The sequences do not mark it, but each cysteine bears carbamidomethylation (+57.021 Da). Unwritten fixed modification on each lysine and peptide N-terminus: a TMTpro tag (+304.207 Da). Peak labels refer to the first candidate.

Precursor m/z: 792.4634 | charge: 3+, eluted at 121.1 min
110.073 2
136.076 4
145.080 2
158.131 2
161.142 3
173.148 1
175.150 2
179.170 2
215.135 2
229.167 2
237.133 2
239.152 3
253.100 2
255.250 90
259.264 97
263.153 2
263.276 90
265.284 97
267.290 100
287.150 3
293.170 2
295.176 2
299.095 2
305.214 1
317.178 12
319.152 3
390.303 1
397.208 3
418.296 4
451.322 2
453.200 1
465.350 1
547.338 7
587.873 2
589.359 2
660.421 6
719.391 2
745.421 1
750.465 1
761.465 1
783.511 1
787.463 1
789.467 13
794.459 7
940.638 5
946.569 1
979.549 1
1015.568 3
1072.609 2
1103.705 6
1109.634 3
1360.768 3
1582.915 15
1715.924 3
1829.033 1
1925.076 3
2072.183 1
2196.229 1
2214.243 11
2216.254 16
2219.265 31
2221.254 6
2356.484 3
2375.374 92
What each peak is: 451.322 is y1 | 940.638 is y3 | 1103.705 is y4 | 587.873 is y5²⁺ | 1829.033 is y10 | 979.549 is y11²⁺ | 418.296 is b1 | 547.338 is b2 | 660.421 is b3 | 789.467 is b4 | 1015.568 is b6 | 1925.076 is b11 | 390.303 is a1 | 761.465 is a4 | 2375.374 is parent | 136.076 is imm. Y | 305.214 is whole tag
Assignment: LEIEPEWAYGKK (0.90)
Mods: only the fixed ones
Monoisotopic mass: 2374.3718 Da
Intensity explained: 19%
From protein: peptidylprolyl isomerase (Fkbp3, A0A8C2MYU6)
Species: Cricetulus griseus
Observed mass: 2374.368 Da

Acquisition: Sample species: Cricetulus griseus. Recorded for this sample: run type: fraction series; strain: CHO-K1 GS; material: cells; extract: tryptic peptides, high pH reversed-phase fraction; fraction: fraction 3. Protease: trypsin. Instrument | timsTOF Pro.